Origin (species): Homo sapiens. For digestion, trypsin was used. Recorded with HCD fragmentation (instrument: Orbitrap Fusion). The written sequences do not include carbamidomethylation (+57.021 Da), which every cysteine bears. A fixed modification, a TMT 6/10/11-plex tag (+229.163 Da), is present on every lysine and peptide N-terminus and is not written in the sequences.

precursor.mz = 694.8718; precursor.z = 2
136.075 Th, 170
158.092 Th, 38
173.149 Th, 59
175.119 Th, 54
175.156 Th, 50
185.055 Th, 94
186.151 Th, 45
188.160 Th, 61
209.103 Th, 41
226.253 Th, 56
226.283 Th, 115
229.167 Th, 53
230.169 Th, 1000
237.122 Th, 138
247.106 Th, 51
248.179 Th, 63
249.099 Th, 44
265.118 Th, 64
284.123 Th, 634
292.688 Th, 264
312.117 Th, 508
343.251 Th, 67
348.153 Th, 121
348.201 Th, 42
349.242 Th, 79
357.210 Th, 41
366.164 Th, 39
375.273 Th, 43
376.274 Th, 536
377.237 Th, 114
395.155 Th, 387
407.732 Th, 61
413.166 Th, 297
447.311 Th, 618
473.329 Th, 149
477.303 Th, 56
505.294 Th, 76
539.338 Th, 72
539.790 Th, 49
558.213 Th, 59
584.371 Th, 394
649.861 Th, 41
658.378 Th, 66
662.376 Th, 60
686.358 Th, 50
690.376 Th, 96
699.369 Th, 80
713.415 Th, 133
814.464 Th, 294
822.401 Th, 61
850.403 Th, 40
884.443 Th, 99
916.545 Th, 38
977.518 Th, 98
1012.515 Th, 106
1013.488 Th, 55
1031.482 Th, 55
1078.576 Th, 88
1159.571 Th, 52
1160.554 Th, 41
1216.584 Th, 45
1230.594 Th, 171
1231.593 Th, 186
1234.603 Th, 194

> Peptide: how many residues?
It contains 7 residues.

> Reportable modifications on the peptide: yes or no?
Nope.

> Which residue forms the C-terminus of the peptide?
Lysine, K.

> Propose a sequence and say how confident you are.
FQGQCYK
Match confidence: highly likely

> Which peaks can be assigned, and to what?
136.075: Y immonium | 230.169: intact tag | 349.242: a1 | 376.274: y1 | 377.237: b1 | 477.303: a2 | 505.294: b2 | 539.338: y2 | 662.376: a4 | 686.358: precursor-NH3²⁺ | 690.376: b4 | 699.369: y3 | 850.403: b5 | 884.443: y5 | 1012.515: y6

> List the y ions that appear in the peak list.
y1, y2, y3, y5 and y6.